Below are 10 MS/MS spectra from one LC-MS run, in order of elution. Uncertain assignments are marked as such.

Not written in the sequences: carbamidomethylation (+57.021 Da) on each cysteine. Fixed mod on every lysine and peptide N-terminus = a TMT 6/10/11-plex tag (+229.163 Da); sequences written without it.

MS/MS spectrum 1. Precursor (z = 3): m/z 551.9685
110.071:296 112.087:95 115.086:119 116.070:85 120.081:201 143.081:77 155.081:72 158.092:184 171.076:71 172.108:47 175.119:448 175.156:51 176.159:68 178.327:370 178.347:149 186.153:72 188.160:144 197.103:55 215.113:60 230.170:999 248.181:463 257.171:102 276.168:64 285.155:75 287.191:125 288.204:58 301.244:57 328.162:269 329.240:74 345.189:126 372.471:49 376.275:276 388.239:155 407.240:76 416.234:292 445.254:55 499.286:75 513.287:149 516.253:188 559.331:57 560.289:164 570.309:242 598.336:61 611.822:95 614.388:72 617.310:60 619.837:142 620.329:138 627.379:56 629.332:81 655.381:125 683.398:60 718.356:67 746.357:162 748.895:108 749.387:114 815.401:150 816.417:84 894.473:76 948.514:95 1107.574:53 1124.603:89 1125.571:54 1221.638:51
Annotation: {"175.12": "y1+ +R", "345.19": "y3+ +P(+15.99)G", "516.25": "y5+ +GN", "629.33": "y6+ +I", "815.40": "y8+ +GE", "619.84": "y12++", "287.19": "b1+ +G", "416.23": "b2+ +E", "513.29": "b3+ +P", "570.31": "b4+ +G", "683.40": "b5+ +L", "598.34": "b10++", "158.09": "y1-NH3+", "215.11": "y2-NH3+", "328.16": "y3-NH3+", "1221.64": "y12-NH3+", "388.24": "a2+", "285.16": "int. IGN", "112.09": "imm(R-NH3)", "230.17": "tag ion"}
Candidate peptides: {"GEPGLRGEIGNP(+15.99)GR": "favoured, 75%", "other": "outside chance, 25%"}

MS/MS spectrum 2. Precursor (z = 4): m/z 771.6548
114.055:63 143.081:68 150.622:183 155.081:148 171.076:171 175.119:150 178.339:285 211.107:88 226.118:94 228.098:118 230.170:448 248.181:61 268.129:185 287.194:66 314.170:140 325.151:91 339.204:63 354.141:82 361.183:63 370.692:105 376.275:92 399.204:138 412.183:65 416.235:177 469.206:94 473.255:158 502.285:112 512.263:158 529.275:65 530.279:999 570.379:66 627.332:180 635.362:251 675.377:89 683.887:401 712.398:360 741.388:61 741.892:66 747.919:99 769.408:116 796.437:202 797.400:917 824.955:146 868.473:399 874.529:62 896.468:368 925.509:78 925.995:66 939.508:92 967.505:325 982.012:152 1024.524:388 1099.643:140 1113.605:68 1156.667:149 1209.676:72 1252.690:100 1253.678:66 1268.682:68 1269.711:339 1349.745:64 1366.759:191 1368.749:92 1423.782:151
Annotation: {"175.12": "y1+ +R", "361.18": "y3+ +GE", "874.53": "y6+ +GVK", "1099.64": "y8+ +PQ", "1156.67": "y9+ +G", "1269.71": "y10+ +P(+15.99)", "635.36": "y10++", "1366.76": "y11+ +P", "683.89": "y11++", "1423.78": "y12+ +G", "712.40": "y12++", "747.92": "y13++ +A", "796.44": "y14++ +P", "824.96": "y15++ +G", "868.47": "y16++ +S", "982.01": "y19++ +P(+15.99)GG", "287.19": "b1+ +G", "416.24": "b2+ +E", "473.26": "b3+ +G", "530.28": "b4+ +G", "627.33": "b5+ +P", "797.40": "b7+ +P(+15.99)G", "896.47": "b8+ +V", "967.51": "b9+ +A", "1024.52": "b10+ +G", "1252.69": "y10-NH3+", "1349.75": "y11-NH3+", "675.38": "y11-NH3++", "512.26": "b4-H2O+", "502.29": "a4+", "769.41": "a7+", "939.51": "a9+", "143.08": "int. P(+15.99)G-CO", "155.08": "int. GP", "171.08": "int. P(+15.99)G", "211.11": "int. PP(+15.99)", "226.12": "int. PQ", "228.10": "int. P(+15.99)GG", "268.13": "int. GPP(+15.99)", "325.15": "int. GGPP(+15.99)", "412.18": "int. PP(+15.99)GGS", "469.21": "int. PP(+15.99)GGSG", "230.17": "tag ion"}
Candidate peptides: {"GEGGPP(+15.99)GVAGPP(+15.99)GGSGPAGPP(+15.99)GPQGVKGER": "favoured, 75%", "other": "outside chance, 25%"}

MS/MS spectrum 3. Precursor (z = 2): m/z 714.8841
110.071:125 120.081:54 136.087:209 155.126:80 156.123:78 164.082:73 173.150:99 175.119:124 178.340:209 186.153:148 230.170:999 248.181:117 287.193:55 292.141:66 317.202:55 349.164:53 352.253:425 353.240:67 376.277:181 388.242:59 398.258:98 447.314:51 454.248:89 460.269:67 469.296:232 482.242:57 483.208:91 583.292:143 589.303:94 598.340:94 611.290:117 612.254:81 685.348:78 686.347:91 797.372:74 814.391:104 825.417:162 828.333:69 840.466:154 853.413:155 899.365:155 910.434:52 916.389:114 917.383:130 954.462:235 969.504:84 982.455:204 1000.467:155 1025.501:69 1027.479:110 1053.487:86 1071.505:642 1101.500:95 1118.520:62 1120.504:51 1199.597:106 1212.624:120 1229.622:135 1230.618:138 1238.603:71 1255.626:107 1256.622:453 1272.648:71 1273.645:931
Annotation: {"376.28": "y1+ +K", "447.31": "y2+ +A", "598.34": "y3+ +E(+21.98)", "840.47": "y5+ +LE", "969.50": "y6+ +E", "589.30": "b3+ +TEE", "982.46": "b6+ +LEE(+21.98)", "1053.49": "b7+ +A", "954.46": "a6+", "1025.50": "a7+", "230.17": "tag ion"}
Candidate peptides: {"TEELEEAK plus a sodium ion in place of a proton (+21.982 Da), site not determined": "uncertain, 40%", "other": "uncertain, 60%"}

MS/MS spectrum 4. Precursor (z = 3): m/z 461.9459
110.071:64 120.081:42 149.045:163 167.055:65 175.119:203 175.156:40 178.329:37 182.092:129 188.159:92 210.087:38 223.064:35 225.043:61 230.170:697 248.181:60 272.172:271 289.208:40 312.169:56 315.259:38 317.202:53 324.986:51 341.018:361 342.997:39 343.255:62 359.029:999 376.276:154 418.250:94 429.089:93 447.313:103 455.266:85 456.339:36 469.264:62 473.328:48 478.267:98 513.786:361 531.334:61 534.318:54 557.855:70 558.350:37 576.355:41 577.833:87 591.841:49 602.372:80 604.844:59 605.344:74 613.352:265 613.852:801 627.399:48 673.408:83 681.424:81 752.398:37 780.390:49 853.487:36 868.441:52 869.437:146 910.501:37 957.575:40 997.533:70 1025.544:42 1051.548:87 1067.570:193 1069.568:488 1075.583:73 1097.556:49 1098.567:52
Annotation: {"376.28": "y1+ +K", "447.31": "y2+ +A", "534.32": "y8++", "317.20": "b1+ +S", "418.25": "b2+ +T", "531.33": "b3+ +I", "602.37": "b4+ +A", "673.41": "b5+ +A", "289.21": "a1+", "230.17": "tag ion"}
Candidate peptides: {"STIAALEAK and a sodium ion in place of a proton (+21.982 Da), position not fixed by the fragments": "uncertain, 40%", "other": "uncertain, 60%"}

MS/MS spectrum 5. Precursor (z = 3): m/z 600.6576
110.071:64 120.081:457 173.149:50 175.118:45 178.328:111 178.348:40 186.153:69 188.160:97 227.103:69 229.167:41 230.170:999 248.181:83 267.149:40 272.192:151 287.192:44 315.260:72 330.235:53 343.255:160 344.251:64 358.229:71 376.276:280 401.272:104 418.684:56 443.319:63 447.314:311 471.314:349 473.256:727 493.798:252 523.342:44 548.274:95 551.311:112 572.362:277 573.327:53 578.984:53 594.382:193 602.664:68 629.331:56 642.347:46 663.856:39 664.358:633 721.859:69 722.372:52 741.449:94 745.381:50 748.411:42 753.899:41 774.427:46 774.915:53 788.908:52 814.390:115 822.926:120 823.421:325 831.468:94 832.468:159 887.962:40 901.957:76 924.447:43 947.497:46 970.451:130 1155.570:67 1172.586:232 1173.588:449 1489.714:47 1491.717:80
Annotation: none made
Candidate peptides: unidentified

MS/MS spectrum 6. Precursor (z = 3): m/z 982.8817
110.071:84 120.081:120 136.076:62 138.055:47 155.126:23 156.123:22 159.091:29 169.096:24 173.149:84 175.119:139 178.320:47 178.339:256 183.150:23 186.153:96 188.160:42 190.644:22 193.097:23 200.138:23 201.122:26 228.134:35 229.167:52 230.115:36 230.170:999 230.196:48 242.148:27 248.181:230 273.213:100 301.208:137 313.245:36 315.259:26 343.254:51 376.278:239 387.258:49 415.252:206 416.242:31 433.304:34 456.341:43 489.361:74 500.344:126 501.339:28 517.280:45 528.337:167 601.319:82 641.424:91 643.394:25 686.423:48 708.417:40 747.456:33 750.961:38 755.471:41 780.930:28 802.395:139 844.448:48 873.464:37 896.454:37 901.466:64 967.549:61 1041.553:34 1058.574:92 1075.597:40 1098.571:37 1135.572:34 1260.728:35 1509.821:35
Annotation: {"376.28": "y1+ +K", "489.36": "y2+ +L", "747.46": "y4+ +EE", "1098.57": "y7+ +MGY", "301.21": "b1+ +A", "415.25": "b2+ +N", "528.34": "b3+ +L", "641.42": "b4+ +I", "755.47": "b5+ +N", "1058.57": "b8+ +TSD", "708.42": "b9++ +K", "1041.55": "b8-NH3+", "273.21": "a1+", "387.26": "a2+", "500.34": "a3+", "136.08": "imm(Y)", "230.17": "tag ion"}
Candidate peptides: {"ANLINTSDKLYRMGYEELK selected as M+1": "secure, 99%"}

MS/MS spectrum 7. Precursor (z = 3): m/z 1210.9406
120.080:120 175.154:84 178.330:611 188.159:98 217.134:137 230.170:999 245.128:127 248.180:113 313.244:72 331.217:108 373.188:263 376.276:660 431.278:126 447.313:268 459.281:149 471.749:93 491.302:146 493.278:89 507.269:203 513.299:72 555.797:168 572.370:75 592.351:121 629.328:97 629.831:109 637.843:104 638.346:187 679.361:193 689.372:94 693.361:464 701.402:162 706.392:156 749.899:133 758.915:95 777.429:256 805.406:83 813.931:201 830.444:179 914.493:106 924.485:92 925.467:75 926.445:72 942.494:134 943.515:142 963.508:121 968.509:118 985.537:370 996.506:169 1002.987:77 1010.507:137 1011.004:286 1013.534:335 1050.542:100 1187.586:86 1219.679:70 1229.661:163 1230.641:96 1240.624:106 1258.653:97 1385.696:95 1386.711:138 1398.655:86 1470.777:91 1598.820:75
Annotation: {"376.28": "y1+ +K", "491.30": "y2+ +D", "592.35": "y3+ +T", "706.39": "y4+ +N", "777.43": "y5+ +A", "963.51": "y6+ +W", "1050.54": "y7+ +S", "1398.66": "y10+ +CST", "942.49": "b8+", "471.75": "b8++", "1013.53": "b9+ +A", "507.27": "b9++", "555.80": "b10++ +P", "629.33": "b11++ +F", "1385.70": "b12+ +Q", "693.36": "b12++", "749.90": "b13++ +L", "813.93": "b14++ +Q", "1010.51": "b17++ +MFD", "689.37": "y4-NH3+", "513.30": "b3-NH3+", "924.49": "b8-H2O+", "925.47": "b8-NH3+", "996.51": "b9-NH3+", "1240.62": "b11-NH3+", "805.41": "b14-NH3++", "1187.59": "b20-H2O++", "914.49": "a8+", "985.54": "a9+", "217.13": "int. PF-CO", "245.13": "int. PF", "373.19": "int. PFQ", "120.08": "imm(F)", "230.17": "tag ion", "629.83": "b11++ M+1", "1011.00": "b17++ M+1", "1386.71": "b12+ M+1"}
Candidate peptides: {"SRGPGGNSAPFQLQMFDIVCSTSWANTDK selected as M+1": "secure, 99%"}

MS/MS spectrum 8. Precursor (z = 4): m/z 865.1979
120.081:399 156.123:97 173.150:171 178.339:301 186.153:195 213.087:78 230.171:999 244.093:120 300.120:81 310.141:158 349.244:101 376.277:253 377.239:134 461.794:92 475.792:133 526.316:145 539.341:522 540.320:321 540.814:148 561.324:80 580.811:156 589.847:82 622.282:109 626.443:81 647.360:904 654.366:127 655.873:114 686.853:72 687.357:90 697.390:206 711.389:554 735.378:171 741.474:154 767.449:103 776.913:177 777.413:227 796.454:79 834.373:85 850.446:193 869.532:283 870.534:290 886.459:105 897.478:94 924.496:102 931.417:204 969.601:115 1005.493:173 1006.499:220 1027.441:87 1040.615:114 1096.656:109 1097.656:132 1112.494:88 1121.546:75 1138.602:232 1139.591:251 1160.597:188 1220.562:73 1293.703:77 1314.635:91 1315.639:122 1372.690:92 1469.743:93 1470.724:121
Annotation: none made
Candidate peptides: no confident match

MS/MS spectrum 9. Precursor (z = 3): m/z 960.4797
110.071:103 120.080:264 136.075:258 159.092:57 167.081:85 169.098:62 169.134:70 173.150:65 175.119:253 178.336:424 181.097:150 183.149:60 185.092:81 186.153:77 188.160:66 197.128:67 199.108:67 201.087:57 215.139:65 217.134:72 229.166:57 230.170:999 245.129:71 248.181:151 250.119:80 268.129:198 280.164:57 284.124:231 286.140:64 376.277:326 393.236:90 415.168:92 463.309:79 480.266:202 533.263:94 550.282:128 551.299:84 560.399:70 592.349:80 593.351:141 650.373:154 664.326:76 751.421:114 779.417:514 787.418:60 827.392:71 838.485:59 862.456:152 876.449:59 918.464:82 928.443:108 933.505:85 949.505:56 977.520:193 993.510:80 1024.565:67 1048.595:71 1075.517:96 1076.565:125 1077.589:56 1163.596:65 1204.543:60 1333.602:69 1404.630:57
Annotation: {"175.12": "y1+ +R", "550.28": "y4+ +PFM", "664.33": "y5+ +N", "827.39": "y6+ +Y", "928.44": "y7+ +T", "1075.52": "y8+ +F", "1204.54": "y9+ +E", "1333.60": "y10+ +E", "1404.63": "y11+ +A", "393.24": "b1+ +Y", "480.27": "b2+ +S", "593.35": "b3+ +I", "650.37": "b4+ +G", "779.42": "b5+ +E", "977.52": "b7+ +PT", "1076.57": "b8+ +V", "533.26": "y4-NH3+", "751.42": "a5+", "1048.60": "a8+", "268.13": "int. PST-H2O", "284.12": "int. GEP", "286.14": "int. PST", "120.08": "imm(F)", "136.08": "imm(Y)", "230.17": "tag ion"}
Candidate peptides: {"YSIGEPTVPSTLAEEFTYNPFMR selected as M+1": "secure, 99%"}

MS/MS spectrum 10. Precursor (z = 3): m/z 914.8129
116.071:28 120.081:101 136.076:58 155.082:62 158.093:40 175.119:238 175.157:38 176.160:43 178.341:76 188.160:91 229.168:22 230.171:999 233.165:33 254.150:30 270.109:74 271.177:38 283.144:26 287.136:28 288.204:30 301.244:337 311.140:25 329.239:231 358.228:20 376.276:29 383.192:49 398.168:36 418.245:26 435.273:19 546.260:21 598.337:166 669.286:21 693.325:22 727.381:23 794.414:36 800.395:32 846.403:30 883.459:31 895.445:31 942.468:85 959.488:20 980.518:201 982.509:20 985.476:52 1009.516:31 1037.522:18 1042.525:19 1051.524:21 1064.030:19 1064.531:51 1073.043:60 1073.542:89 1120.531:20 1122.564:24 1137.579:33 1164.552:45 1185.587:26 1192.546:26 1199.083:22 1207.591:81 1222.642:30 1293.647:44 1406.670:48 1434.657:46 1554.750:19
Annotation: {"175.12": "y1+ +R", "288.20": "y2+ +I", "435.27": "y3+ +F", "727.38": "y5+ +EY", "883.46": "y7+ +GV", "980.52": "y8+ +P", "1222.64": "y10+ +LE", "1073.04": "y18++", "1207.59": "y21++ +PGD", "329.24": "b1+ +V", "598.34": "b4+ +PGD", "158.09": "y1-NH3+", "271.18": "y2-NH3+", "418.25": "y3-NH3+", "1064.03": "y18-H2O++", "1064.53": "y18-NH3++", "1199.08": "y21-NH3++", "301.24": "a1+", "155.08": "int. PG", "254.15": "int. PGV", "270.11": "int. PGD", "283.14": "int. YF-CO", "311.14": "int. YF", "383.19": "int. EPGV", "398.17": "int. PGDQ", "693.33": "int. PGVEYF", "120.08": "imm(F)", "136.08": "imm(Y)", "230.17": "tag ion", "1073.54": "y18++ M+1"}
Candidate peptides: {"VPGDQTSTIIQELEPGVEYFIR with a sodium ion in place of a proton (+21.982 Da) (unlocalised)": "uncertain, 40%", "other": "uncertain, 60%"}

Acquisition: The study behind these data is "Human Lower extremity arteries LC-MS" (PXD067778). Sample: Homo sapiens. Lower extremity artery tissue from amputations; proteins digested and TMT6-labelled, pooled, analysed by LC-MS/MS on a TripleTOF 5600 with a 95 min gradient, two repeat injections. Recorded for this sample: material: lower extremity artery. Digest: trypsin. The instrument was TripleTOF 5600, and the fragmentation method was HCD.